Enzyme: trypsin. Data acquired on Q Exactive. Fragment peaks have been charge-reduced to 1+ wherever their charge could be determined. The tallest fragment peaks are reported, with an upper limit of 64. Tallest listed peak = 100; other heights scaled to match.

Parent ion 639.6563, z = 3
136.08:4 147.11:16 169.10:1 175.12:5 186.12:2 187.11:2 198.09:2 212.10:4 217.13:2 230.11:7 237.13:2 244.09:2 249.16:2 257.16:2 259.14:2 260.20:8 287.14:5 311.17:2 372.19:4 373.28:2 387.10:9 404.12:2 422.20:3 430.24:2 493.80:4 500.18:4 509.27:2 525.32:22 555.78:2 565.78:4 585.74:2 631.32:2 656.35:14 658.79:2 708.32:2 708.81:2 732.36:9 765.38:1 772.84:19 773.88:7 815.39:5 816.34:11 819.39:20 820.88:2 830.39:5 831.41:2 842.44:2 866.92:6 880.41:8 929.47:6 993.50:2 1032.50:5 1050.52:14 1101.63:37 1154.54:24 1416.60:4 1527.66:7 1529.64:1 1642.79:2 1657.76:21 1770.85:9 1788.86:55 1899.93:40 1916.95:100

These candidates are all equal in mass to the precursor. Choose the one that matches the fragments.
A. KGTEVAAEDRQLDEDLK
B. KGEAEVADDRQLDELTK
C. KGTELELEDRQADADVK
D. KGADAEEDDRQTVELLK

Choose D, KGADAEEDDRQTVELLK. A count of matched b and y ions gives 6 for A, 4 for B, 4 for C and 15 for D.

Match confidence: 99%
Marked peaks: {"147.11": "y1+ +K", "260.20": "y2+ +L", "373.28": "y3+ +L", "493.80": "y8++", "1101.63": "y9+ +D", "1788.86": "y16+", "186.12": "b2+ +KG", "257.16": "b3+ +A", "372.19": "b4+ +D", "816.34": "b8+", "658.79": "b12++", "708.32": "b13++ +V", "772.84": "b14++ +E", "1657.76": "b15+ +L", "1770.85": "b16+ +L", "1642.79": "y14-H2O+", "169.10": "b2-NH3+", "1527.66": "b14-NH3+", "1916.95": "precursor+", "244.09": "int. GAD"}